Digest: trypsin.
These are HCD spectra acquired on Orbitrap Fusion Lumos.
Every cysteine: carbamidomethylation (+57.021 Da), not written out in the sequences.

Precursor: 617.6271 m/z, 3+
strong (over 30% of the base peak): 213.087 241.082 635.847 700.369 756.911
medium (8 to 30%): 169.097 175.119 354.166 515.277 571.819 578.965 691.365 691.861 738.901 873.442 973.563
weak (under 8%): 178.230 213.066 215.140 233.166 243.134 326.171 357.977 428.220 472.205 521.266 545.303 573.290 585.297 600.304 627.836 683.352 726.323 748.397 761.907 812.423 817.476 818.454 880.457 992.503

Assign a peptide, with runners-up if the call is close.
1) [+42.0106]-S[+79.9663]ELEQLRQEAEQLR (prob. 99%)

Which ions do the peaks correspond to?
  700.369 y11++
  756.911 y12++
  241.082 b2-H3PO4
  635.847 y10++
  515.277 y8++
  571.819 y9++
  354.166 b3-H3PO4
  691.861 y11-NH3++
  691.365 y11-H2O++
  175.119 y1
  873.442 y7
  748.397 y12-NH3++
  545.303 y4
  880.457 b7-H3PO4
  812.423 y13-H2O++
  243.134 int(EL)
  428.220 y7-H2O++
  215.140 int(EL-CO)